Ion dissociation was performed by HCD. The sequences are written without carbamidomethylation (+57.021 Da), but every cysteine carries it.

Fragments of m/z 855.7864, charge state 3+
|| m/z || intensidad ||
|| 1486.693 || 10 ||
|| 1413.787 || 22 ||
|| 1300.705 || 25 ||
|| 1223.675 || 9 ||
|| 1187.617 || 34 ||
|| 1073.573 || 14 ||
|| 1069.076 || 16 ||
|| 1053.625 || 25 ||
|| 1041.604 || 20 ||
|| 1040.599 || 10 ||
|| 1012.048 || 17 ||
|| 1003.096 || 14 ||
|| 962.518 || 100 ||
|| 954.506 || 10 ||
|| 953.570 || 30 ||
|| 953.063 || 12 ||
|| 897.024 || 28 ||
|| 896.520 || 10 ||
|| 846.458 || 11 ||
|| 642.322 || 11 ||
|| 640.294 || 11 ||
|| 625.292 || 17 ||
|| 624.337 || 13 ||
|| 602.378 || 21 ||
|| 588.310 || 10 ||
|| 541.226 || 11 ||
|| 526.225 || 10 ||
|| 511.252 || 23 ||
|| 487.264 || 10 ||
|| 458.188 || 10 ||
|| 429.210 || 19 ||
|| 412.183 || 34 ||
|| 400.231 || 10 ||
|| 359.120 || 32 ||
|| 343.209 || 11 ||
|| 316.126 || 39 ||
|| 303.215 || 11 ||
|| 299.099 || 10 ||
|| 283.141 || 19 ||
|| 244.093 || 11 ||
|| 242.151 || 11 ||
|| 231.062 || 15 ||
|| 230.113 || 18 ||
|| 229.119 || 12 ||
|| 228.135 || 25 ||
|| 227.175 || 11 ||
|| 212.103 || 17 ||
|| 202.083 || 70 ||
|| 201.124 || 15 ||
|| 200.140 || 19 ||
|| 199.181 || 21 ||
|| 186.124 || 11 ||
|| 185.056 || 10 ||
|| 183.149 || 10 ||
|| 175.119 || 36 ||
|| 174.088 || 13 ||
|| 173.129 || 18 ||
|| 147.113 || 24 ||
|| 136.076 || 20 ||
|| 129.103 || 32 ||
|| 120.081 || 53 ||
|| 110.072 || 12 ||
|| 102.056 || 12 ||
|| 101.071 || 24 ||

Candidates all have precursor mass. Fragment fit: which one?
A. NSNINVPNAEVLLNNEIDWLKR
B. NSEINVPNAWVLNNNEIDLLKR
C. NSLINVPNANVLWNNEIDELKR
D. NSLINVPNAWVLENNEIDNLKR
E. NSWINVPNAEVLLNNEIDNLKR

(A)
The b and y ions that match come to 14 for A, 3 for B, 3 for C, 3 for D and 3 for E.

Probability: 99%
Peak assignments: y16++ 962.518, b2 202.083, b3 316.126, y1 175.119, b4-NH3 412.183, y9 1187.617, y10 1300.705, int. NI 228.135, int. PNAEV 511.252, y11 1413.787, y4 602.378, int. LL-CO 199.181, int. PNA 283.141, b4 429.210, y3-NH3++ 200.140, int. PN 212.103, b6-NH3 625.292, y17++ 1012.048, y18++ 1069.076, int. EV-CO 201.124, y8 1073.573, int. PNAEVL 624.337, a2 174.088, immonium E 102.056, int. EV 229.119, int. NE 244.093, b6 642.322, int. LL 227.175, y2 303.215, b3-NH3 299.099, b2-NH3 185.056, b5-NH3 526.225